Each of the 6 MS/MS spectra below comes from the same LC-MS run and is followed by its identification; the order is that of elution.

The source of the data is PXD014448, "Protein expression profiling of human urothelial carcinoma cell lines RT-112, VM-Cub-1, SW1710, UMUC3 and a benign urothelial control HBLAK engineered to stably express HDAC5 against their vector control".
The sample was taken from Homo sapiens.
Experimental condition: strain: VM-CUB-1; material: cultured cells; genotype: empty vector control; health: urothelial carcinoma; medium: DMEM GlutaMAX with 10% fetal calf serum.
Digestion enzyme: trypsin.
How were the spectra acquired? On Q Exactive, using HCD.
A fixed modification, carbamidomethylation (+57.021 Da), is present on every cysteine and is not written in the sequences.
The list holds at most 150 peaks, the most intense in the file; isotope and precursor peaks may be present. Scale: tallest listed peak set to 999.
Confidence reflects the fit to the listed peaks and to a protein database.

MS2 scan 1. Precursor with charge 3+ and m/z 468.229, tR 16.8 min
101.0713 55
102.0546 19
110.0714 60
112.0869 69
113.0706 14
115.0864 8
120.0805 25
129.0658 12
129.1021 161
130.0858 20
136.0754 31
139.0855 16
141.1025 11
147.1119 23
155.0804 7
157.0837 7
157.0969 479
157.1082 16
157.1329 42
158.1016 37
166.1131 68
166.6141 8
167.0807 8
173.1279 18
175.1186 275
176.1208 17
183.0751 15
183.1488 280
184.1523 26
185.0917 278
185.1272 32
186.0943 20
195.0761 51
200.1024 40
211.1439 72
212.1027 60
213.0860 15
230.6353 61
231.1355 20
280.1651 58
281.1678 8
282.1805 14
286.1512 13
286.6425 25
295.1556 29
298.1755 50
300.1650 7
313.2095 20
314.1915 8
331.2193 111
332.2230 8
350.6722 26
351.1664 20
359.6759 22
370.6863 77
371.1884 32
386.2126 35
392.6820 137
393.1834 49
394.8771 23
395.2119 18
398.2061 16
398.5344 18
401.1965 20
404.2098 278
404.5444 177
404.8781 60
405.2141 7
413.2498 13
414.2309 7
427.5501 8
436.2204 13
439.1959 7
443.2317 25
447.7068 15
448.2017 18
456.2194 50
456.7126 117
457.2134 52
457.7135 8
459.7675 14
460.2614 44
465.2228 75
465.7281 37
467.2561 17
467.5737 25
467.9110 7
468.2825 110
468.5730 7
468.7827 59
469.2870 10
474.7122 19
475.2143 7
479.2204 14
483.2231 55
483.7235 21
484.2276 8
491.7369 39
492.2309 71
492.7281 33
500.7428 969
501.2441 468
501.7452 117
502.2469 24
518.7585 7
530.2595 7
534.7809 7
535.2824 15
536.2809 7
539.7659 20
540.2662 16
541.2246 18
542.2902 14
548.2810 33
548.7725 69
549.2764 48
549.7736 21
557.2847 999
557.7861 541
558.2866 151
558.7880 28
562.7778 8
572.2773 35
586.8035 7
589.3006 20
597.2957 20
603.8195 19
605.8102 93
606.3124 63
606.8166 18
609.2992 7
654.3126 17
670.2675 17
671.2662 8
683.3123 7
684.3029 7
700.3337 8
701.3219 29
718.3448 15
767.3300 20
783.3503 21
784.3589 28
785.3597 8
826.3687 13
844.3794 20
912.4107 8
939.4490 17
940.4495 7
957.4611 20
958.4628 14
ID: WLQQEEEERR
Confidence: 90%
Monoisotopic mass: 1401.6637 Da | Residues the ladder does not order: W1-E5
Fragment annotation:
101.07  immonium Q
102.05  immonium E
112.09  immonium R-NH3
157.11  y1-H2O
166.11  y2++
166.61  y2++ M+1
175.12  y1
176.12  y1 M+1
230.64  y3++
231.14  y3++ M+1
286.15  y4-H2O++
286.64  y4-NH3++
295.16  y4++
313.21  y2-H2O
314.19  y2-NH3
331.22  y2
332.22  y2 M+1
350.67  y5-H2O++
351.17  y5-NH3++
359.68  y5++
443.23  y3-NH3
460.26  y3
479.22  y7-H2O++
572.28  y4-NH3
589.30  y4
700.33  y5-H2O
701.32  y5-NH3
718.34  y5

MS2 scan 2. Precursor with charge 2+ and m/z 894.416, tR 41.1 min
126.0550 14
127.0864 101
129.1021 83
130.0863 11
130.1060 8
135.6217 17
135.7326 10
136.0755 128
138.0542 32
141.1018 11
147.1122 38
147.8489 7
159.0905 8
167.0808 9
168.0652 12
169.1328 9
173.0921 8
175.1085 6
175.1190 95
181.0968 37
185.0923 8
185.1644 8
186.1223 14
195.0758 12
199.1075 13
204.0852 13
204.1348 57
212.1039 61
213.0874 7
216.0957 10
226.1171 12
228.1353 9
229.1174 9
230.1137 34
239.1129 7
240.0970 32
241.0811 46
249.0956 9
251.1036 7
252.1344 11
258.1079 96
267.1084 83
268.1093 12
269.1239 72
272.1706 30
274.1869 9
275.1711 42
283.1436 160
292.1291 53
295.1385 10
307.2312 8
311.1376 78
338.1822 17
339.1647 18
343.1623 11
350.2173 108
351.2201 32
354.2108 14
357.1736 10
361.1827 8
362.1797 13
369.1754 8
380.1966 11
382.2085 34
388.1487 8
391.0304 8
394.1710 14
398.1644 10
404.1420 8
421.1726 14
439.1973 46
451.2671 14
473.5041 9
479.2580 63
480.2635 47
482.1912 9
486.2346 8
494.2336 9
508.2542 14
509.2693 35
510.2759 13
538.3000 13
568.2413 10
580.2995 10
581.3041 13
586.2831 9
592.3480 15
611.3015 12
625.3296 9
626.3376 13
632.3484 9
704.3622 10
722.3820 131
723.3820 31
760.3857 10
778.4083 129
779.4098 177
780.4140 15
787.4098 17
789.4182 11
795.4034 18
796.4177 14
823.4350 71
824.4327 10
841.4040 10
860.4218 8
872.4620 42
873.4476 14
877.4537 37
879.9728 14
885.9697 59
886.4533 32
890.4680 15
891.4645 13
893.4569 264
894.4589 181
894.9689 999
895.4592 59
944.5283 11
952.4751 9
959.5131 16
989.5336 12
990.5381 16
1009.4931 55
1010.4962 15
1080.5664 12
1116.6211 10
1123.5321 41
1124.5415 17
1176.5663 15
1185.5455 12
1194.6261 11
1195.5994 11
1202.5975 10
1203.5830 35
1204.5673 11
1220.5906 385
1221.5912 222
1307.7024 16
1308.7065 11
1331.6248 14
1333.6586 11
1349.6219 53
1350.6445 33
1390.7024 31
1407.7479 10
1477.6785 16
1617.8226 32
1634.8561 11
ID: FYQEPNGETPSSLYR
Confidence: 99%
Monoisotopic mass: 1786.8162 Da | Residues the ladder does not order: F1-Y2
Fragment annotation:
136.08  immonium Y
175.12  y1
269.12  internal-PNG
283.14  a2
311.14  b2
338.18  y2
398.16  internal-EPNG
421.17  internal-YQE
439.20  b3
451.27  y3
538.30  y4
568.24  b4
625.33  y5
704.36  y6-H2O
722.38  y6
723.38  y6 M+1
823.44  y7
824.43  y7 M+1
952.48  y8
1009.49  y9
1010.50  y9 M+1
1123.53  y10
1124.54  y10 M+1
1220.59  y11
1221.59  y11 M+1
1331.62  y12-H2O
1349.62  y12
1477.68  y13

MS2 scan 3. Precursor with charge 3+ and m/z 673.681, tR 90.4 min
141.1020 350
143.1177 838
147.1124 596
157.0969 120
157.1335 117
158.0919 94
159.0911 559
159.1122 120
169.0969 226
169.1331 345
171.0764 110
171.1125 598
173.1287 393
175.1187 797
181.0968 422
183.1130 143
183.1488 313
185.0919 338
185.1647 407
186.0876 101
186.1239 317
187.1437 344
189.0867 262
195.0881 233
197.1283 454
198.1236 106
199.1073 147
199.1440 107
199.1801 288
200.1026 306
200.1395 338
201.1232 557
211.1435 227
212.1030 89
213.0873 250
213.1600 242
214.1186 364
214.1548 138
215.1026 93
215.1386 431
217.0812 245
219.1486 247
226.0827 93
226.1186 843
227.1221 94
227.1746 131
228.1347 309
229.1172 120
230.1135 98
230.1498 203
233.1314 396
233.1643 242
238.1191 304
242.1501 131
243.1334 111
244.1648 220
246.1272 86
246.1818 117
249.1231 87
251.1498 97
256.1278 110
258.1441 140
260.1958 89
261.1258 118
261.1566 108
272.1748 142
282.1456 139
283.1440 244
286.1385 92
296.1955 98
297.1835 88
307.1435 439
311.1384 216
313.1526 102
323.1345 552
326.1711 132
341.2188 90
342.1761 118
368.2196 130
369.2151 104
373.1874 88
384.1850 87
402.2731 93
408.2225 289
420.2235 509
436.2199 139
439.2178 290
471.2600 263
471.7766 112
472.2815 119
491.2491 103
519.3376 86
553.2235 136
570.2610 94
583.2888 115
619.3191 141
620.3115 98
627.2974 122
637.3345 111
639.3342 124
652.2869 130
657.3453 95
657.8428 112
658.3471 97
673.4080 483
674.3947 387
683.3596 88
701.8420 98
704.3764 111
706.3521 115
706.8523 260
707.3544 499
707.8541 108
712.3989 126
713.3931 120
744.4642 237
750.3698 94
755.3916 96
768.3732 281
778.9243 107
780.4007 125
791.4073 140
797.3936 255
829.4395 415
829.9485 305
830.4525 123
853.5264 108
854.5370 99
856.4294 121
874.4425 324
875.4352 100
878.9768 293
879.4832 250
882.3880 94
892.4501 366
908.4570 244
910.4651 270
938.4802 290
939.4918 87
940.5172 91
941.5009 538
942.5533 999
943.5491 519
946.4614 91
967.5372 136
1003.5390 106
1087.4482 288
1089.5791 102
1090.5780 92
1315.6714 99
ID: VNQNNLQAQVIVDYLCK
Confidence: 90%
Monoisotopic mass: 2018.0255 Da | Residues the ladder does not order: V1-N2, L6-V10, V12-D13
Fragment annotation:
147.11  y1
186.12  a2
214.12  b2
307.14  y2
342.18  b3
420.22  y3
570.26  b5
583.29  y4
797.39  y6
892.45  y7-H2O
910.47  y7

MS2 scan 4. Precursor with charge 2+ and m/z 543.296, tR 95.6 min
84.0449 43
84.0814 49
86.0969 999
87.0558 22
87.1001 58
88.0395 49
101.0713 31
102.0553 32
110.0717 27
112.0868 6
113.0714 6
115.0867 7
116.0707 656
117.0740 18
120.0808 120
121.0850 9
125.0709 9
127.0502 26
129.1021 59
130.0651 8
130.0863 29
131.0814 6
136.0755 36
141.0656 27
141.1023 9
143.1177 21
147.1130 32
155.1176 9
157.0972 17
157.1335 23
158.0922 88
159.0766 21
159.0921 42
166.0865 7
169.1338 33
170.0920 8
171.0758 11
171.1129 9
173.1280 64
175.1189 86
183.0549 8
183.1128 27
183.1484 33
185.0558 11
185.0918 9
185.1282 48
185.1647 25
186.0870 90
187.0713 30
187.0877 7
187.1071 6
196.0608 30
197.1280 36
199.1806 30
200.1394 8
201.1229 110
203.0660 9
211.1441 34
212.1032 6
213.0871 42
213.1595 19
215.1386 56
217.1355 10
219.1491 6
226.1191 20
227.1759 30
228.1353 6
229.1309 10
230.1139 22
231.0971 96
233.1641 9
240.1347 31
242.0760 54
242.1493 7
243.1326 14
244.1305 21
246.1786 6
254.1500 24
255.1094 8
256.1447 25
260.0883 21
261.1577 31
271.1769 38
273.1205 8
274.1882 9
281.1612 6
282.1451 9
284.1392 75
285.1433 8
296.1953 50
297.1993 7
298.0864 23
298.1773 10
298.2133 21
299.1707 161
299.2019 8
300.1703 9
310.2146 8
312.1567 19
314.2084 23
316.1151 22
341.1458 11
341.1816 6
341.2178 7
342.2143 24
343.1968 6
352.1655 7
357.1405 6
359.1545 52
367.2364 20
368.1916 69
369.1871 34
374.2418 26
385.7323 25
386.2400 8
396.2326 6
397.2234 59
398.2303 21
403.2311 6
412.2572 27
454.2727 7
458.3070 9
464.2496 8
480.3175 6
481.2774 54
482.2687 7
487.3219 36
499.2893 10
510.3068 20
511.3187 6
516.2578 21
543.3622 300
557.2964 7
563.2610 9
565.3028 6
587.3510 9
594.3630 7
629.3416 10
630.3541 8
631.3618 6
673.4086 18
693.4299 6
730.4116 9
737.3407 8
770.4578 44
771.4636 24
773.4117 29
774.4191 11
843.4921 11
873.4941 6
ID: NALLSLVGSDP
Confidence: 98%
Monoisotopic mass: 1084.5764 Da | Residues the ladder does not order: N1-A2, L6-S9
Fragment annotation:
86.10  immonium L/I
87.06  a1
87.10  immonium L/I M+1
88.04  immonium D
116.07  y1
117.07  y1 M+1
129.10  internal-VG-CO
157.10  internal-VG
157.13  internal-AL-CO
158.09  a2
173.13  internal-LS-CO
183.11  internal-LS-H2O
185.06  internal-SD-H2O
185.13  internal-AL
185.16  internal-LV-CO
186.09  b2
199.18  internal-LL-CO
201.12  internal-LS
203.07  internal-SD
213.09  y2-H2O
213.16  internal-LV
226.12  internal-VGS-H2O
227.18  internal-LL
231.10  y2
242.08  internal-GSD-H2O
244.13  internal-VGS
260.09  internal-GSD
271.18  a3
281.16  b3-H2O
282.15  b3-NH3
296.20  internal-LLS-H2O
297.20  internal-LLS-H2O M+1
298.21  internal-ALL
299.17  b3
314.21  internal-LLS
357.14  y4-H2O
359.15  internal-VGSD
412.26  b4
481.28  b5-H2O
499.29  b5
594.36  b6-H2O
693.43  b7-H2O
Apparently also in the isolation window: TGAIVDVPVGEELLGR (3+, m/z 542.30): b2 159.08, y1 175.12, b3 230.11, b4 343.20, y4 458.31, y5 587.35, y7 773.41

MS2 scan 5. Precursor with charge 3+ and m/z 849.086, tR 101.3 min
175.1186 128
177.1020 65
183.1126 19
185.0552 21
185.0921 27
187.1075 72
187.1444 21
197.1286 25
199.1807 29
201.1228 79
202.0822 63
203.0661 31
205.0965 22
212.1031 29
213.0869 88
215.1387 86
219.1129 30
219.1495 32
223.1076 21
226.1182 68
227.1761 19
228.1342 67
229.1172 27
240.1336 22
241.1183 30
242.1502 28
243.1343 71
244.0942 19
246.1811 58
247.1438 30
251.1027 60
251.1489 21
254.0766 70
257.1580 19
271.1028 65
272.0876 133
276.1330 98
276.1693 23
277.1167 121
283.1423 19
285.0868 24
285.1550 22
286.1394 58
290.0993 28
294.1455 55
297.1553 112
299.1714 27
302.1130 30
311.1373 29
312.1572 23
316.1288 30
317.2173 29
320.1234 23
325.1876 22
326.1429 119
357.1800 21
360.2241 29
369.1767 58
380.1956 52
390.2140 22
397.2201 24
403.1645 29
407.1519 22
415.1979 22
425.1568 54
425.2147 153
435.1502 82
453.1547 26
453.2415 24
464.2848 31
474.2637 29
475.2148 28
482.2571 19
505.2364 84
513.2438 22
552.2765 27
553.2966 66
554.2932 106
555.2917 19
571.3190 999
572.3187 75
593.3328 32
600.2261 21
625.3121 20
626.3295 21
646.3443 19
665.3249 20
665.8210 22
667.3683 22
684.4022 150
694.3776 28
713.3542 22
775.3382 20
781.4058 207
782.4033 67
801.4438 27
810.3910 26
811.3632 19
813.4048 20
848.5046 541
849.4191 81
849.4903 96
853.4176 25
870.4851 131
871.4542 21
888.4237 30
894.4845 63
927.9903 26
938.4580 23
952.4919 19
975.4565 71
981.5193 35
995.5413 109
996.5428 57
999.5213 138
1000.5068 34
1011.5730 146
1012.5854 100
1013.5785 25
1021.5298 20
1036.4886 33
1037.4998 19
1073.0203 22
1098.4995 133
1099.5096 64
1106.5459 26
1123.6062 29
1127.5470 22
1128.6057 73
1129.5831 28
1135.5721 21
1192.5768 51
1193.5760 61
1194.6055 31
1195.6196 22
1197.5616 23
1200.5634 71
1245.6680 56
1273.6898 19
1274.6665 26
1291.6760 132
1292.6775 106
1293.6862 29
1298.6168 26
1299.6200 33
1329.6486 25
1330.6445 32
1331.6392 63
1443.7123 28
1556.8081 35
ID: SVSNSILECYTPAQTISTEFAVK
Confidence: 90%
Monoisotopic mass: 2544.2418 Da | Residues the ladder does not order: S1-V2, S3-S5, I6-T11, P12-A13, V22-K23
Fragment annotation:
187.11  b2
246.18  y2
317.22  y3
464.28  y4
475.21  b5
553.30  y10-H2O++
593.33  y5
646.34  y12++
694.38  y6
781.41  y7
782.40  y7 M+1
813.40  b8-NH3
894.48  y8
995.54  y9
996.54  y9 M+1
1123.61  y10
1127.55  y20-H2O++
1273.69  y12-H2O
1274.67  y12-NH3
1291.68  y12
1292.68  y12 M+1
1293.69  y12 M+2

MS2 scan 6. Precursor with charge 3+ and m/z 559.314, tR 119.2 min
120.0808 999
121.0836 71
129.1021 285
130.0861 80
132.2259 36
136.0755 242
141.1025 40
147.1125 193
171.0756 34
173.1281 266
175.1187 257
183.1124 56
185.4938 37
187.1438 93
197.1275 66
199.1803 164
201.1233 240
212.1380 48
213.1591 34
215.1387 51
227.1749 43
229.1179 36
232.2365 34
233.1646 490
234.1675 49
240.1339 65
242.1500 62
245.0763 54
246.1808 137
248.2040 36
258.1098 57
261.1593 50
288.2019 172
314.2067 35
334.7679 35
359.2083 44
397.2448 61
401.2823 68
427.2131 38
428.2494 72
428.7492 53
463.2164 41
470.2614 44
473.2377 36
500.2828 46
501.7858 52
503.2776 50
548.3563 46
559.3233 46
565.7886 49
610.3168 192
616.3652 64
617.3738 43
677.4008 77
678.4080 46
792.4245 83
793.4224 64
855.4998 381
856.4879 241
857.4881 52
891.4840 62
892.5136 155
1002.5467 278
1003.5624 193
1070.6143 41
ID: SLLTIQEVDEFLLR
Confidence: 99%
Monoisotopic mass: 1674.9192 Da | Residues the ladder does not order: S1-L2, T4-E7
Fragment annotation:
120.08  immonium F
121.08  immonium F M+1
173.13  a2
175.12  y1
183.11  b2-H2O
201.12  b2
288.20  y2
314.21  b3
397.24  b4-H2O
401.28  y3
470.26  internal-IQEV
548.36  y4
565.79  y9-H2O++
677.40  y5
678.41  y5 M+1
792.42  y6
793.42  y6 M+1
891.48  y7